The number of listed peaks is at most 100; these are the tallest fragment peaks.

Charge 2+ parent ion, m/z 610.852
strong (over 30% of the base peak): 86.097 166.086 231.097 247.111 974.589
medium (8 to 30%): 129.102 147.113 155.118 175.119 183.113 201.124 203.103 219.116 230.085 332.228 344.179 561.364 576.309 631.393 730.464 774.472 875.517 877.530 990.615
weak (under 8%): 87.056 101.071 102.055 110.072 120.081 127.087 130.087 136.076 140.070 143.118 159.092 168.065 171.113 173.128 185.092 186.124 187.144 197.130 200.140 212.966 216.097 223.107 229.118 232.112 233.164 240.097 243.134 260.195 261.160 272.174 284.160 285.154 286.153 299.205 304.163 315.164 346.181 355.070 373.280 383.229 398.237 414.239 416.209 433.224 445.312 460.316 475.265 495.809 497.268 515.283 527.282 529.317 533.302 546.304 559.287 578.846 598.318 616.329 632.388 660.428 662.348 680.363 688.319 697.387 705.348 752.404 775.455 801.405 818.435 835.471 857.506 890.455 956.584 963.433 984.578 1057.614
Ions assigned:
* 147.113 = y1 +K
* 332.228 = y3 +GK
* 445.312 = y4 +I
* 631.393 = y5 +W
* 730.464 = y6 +V
* 877.530 = y7 +F
* 990.615 = y8 +L
* 495.809 = y8++
* 231.097 = b2 +TE
* 344.179 = b3 +L
* 129.102 = y1-H2O
* 130.087 = y1-NH3
* 203.103 = a2
* 299.205 = int IGK
* 433.224 = int FVW
* 546.304 = int LFVW
* 86.097 = Imm-L/I
* 102.055 = Imm-E
* 120.081 = Imm-F
* 159.092 = Imm-W
Candidate: TELFVWIGKK - 0.90
Modified residues: none; Calculated monoisotopic mass: 1219.6965 Da; Observed mass: 1219.689 Da; Order not fixed by the main ion series: T1-E2, G8-K9

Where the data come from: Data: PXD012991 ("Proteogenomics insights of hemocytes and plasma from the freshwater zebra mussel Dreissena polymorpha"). Organism of origin: Dreissena polymorpha. Digestion: trypsin. The measurements were made on Q Exactive.